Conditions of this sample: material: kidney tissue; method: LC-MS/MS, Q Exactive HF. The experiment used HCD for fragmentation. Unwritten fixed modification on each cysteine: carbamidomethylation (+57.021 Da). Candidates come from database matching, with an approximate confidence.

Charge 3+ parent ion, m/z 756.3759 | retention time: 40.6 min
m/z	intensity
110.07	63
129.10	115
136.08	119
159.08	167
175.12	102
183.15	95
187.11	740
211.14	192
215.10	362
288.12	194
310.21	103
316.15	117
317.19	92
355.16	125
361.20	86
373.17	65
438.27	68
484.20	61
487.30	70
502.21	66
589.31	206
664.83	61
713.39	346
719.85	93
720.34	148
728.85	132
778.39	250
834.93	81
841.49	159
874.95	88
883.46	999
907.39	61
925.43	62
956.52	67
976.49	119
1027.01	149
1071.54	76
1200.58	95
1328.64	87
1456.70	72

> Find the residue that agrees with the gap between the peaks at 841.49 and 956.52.
That is a gap of 115.03, so it matches aspartate (D) (residue mass 115.03).

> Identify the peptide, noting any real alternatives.
DVTGEPLVQQEDDKPEAVAAR (prob. 0.99)

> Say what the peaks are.
- y(1), 175.12
- y(3), 317.19
- y(5), 487.30
- y(7), 713.39
- y(8), 841.49
- y(9), 956.52
- y(10), 1071.54
- y(11), 1200.58
- y(12), 1328.64
- y(12) 2+, 664.83
- y(13), 1456.70
- y(13) 2+, 728.85
- y(14) 2+, 778.39
- y(15) 2+, 834.93
- y(16) 2+, 883.46
- y(18) 2+, 976.49
- y(19) 2+, 1027.01
- b(2), 215.10
- b(3), 316.15
- b(4), 373.17
- b(5), 502.21
- y(13)-H2O 2+, 719.85
- y(13)-NH3 2+, 720.34
- y(16)-NH3 2+, 874.95
- b(4)-H2O, 355.16
- b(5)-H2O, 484.20
- a(2), 187.11
- int TG, 159.08
- int PL-CO, 183.15
- int PL, 211.14
- int TGE, 288.12
- int PLV, 310.21
- int PLVQ, 438.27

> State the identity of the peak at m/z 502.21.
That's b(5) at m/z 502.21, in other words the first 5 residues (DVTGE), charge 1+.

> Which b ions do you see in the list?
b2, b3, b4 and b5.

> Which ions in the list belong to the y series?
y1, y3, y5, y7, y8, y9, y10, y11, y12, y13, y14, y15, y16, y18 and y19.

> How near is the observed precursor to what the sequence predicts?
That is an error of -0.8 ppm, since the calculated m/z is 756.3765.